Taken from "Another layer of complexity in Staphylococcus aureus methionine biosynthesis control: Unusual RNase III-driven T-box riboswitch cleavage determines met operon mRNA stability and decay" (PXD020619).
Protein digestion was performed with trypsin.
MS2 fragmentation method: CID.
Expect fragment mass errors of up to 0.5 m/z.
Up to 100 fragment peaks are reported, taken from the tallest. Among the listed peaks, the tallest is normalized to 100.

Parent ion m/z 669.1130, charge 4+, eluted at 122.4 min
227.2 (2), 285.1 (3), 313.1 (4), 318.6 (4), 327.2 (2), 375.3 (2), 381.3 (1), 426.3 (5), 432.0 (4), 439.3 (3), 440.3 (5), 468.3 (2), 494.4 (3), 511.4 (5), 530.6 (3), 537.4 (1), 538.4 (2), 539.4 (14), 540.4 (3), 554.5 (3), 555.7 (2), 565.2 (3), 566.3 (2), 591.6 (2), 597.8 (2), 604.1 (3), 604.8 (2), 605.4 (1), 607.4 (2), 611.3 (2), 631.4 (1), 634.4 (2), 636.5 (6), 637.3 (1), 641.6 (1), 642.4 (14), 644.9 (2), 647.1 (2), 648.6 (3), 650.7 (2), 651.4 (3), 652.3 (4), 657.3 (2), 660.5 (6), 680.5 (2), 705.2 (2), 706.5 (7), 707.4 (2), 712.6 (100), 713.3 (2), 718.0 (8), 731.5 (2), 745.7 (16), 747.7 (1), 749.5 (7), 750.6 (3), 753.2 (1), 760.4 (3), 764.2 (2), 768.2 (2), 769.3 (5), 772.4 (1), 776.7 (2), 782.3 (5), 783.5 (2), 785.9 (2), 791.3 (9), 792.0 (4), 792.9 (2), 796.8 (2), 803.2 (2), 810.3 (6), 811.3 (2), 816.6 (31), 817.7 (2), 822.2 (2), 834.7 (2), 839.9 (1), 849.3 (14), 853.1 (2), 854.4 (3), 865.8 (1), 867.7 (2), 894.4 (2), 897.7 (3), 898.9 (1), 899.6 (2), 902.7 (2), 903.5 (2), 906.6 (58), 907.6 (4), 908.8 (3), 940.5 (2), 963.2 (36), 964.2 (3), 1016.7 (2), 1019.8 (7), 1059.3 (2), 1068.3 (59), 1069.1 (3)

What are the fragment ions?
712.6 is y18+++ | 1068.3 is y18++ | 906.6 is y15++ | 963.2 is y16++ | 816.6 is y22+++ | 745.7 is y19+++ | 849.3 is y14++ | 539.4 is b6 | 642.4 is y16+++ | 791.3 is y13++ | 718.0 is y12++ | 749.5 is b8 | 636.5 is b7 | 440.3 is b5 | 540.4 is b6 iso1 | 750.6 is b8 iso1 | 637.3 is b7 iso1

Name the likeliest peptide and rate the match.
1. ILAAAVPLLDDFDIELTEAHHNKK: near certain, 99%

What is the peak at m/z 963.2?
Identity of m/z 963.2: y16++ - the last 16 residues (LDDFDIELTEAHHNKK), charge 2+.

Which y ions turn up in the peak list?
y12, y13, y14, y15, y16, y18, y19 and y22.